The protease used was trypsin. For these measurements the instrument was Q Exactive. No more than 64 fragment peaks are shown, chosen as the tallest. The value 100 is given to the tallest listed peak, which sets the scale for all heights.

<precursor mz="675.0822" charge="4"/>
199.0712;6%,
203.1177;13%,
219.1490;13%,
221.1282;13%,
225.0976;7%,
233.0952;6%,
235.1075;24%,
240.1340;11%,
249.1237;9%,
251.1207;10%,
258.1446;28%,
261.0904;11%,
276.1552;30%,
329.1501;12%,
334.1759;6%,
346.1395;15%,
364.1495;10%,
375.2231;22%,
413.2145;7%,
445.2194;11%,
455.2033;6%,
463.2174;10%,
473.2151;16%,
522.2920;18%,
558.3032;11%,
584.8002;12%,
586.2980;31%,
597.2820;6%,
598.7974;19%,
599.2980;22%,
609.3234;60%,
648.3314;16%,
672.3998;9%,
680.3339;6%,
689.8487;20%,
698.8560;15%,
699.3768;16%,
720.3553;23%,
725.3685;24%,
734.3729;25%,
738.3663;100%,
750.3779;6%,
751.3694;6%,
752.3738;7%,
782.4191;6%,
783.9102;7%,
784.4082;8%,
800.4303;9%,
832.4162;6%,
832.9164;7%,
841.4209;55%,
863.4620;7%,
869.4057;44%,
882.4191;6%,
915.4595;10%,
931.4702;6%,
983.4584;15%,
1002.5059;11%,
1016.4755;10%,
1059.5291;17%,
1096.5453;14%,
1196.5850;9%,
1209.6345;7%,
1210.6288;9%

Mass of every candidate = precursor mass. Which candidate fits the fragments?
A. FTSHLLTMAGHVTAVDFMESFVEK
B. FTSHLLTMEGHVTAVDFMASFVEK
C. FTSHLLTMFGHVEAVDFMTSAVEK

Answer: A
The number of matched b and y ions is 23 for A, 10 for B and 10 for C.

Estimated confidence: high, 99%
Fragment assignments: 221.1282 a2 | 225.0976 int(SH) | 233.0952 int(TM) | 235.1075 int(SF) | 249.1237 b2 | 258.1446 y2-18 | 261.0904 int(ME) | 276.1552 y2 | 334.1759 int(SFV) | 346.1395 int(ESF-18) | 364.1495 int(ESF) | 375.2231 y3 | 445.2194 a4 | 455.2033 b4-18 | 463.2174 int(ESFV) | 473.2151 b4 | 522.2920 y4 | 558.3032 a5 | 586.2980 b5 | 598.7974 b11^2 | 599.2980 b11^2 M+1 | 609.3234 y5 | 648.3314 b12^2 | 689.8487 b13-18^2 | 698.8560 b13^2 | 699.3768 b6 | 720.3553 y6-18 | 725.3685 b14-18^2 | 734.3729 b14^2 | 738.3663 y6 | 751.3694 y13^2 | 782.4191 b7-18 | 783.9102 b15^2 | 784.4082 b15^2 M+1 | 800.4303 b7 | 832.4162 b16-18^2 | 832.9164 b16-18^2 M+1 | 841.4209 b16^2 | 869.4057 y7 | 931.4702 b8 | 1002.5059 b9 | 1016.4755 y8 | 1059.5291 b10 | 1196.5850 b11